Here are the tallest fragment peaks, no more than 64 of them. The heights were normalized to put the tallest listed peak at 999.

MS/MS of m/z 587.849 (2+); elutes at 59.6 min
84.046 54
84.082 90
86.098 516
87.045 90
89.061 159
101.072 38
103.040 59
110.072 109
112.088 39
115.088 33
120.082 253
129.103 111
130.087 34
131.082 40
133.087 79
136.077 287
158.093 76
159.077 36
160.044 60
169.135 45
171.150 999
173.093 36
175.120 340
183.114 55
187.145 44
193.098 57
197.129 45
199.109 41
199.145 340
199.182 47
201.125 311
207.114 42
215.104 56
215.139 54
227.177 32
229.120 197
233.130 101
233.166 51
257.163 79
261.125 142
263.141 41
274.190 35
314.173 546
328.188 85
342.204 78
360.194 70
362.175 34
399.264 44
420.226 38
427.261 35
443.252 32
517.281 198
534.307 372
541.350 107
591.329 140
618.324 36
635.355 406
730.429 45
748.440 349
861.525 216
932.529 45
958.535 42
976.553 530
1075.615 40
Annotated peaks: 175.12 y1 | 274.19 y2 | 534.31 y4 | 635.36 y5 | 748.44 y6 | 861.53 y7 | 976.55 y8 | 1075.62 y9 | 199.15 b2 | 314.17 b3 | 427.26 b4 | 158.09 y1-NH3 | 257.16 y2-NH3 | 420.23 y3-NH3 | 517.28 y4-NH3 | 618.32 y5-NH3 | 730.43 y6-H2O | 958.54 y8-H2O | 171.15 a2 | 399.26 a4 | 187.15 LT-CO internal | 197.13 LT-H2O internal | 199.11 TP internal | 199.18 LL-CO internal | 201.13 DL-CO internal | 215.10 VD internal | 215.14 LT internal | 227.18 LL internal | 229.12 DL internal | 233.13 PY-CO internal | 261.13 PY internal | 263.14 YV internal | 328.19 VDL internal | 342.20 DLL internal | 360.19 PYV internal | 362.18 TPY internal | 443.25 DLLT internal | 86.10 imm. L/I | 112.09 imm. R-NH3 | 136.08 imm. Y
Best match: VVDLLTPYVR - 0.99
Modifications: none
Theoretical neutral mass: 1173.6758 Da
Intensity explained: 79%
Cleavages seen: 8 of 9
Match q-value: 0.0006
Organism: Mycolicibacterium smegmatis
Observed mass: 1173.683 Da
Stretches of unproven order: P7-Y8

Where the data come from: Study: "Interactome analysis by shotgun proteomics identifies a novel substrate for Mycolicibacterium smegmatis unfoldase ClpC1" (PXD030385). The sample derives from Mycolicibacterium smegmatis MC2 155. Sample conditions: strain: MC2155; treatment: anti-FLAG co-immunoprecipitation. Proteolysis was carried out with trypsin. Run on Q Exactive.